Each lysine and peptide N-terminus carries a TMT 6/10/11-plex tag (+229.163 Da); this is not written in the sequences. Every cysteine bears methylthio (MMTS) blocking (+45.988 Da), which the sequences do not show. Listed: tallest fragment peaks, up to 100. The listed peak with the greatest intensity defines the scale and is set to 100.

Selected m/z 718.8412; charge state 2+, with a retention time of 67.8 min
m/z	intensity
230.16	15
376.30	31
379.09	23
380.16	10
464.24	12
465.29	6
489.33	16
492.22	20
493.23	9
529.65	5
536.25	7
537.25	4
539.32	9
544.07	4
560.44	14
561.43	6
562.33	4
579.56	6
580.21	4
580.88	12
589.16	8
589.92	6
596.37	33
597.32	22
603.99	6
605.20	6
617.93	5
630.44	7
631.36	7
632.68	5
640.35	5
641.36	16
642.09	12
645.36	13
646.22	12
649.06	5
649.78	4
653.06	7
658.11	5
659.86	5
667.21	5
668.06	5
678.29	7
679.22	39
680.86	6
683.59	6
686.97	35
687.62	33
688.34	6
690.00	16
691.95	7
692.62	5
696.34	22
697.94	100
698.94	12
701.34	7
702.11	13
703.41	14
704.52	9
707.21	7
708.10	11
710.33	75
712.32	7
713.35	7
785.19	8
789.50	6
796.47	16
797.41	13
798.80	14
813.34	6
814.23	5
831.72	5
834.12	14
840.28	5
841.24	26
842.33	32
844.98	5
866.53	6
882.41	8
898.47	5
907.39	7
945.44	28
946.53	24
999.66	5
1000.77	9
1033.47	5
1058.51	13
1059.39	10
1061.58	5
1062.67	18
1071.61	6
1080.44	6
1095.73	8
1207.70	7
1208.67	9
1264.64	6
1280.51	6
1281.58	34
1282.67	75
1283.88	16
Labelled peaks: y1 = 376.30 | y2 = 539.32 | y3 = 596.37 | y5 = 796.47 | y6 = 945.44 | y7 = 1058.51 | b1 = 379.09 | b2 = 492.22 | b3 = 641.36 | b4 = 712.32 | b5 = 841.24 | b6 = 898.47 | a2 = 464.24 | a5 = 813.34 | a7 = 1033.47 | parent-H2O²⁺ = 710.33 | b2 isotope = 493.23 | y7 isotope = 1059.39
Top candidate: CICAEGYK (prob. 99%)
Formula: C55[13C]8H103N11[15N]2O16S4 | Calculated monoisotopic mass: 1435.6738 Da | Precursor mass error: -4.1 ppm | Matched intensity: 26% | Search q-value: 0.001 | Source protein: Protein disulfide isomerase CRELD1 (CRELD1, Q96HD1) | Protein positions: 330-337 | Precursor neutral mass: 1435.668 Da | Order taken from the database: none

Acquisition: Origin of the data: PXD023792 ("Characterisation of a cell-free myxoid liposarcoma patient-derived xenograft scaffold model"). The analysed material came from Homo sapiens. The study builds a cell-free 3D model of myxoid liposarcoma by decellularising patient-derived xenograft tumours grown in nude mice. Mass spectrometry characterised the protein composition of the scaffolds (four replicates), which were then repopulated with sarcoma cells with or without FUS::DDIT3 expression and studied by RNA sequencing. Experimental condition: material: decellularised tumour scaffold; clinical group: myxoid liposarcoma. Proteins were cut into peptides with trypsin. The mass spectrometer used was Orbitrap Fusion, with CID as the fragmentation method. The fragment scans are low resolution (about ±0.5 m/z).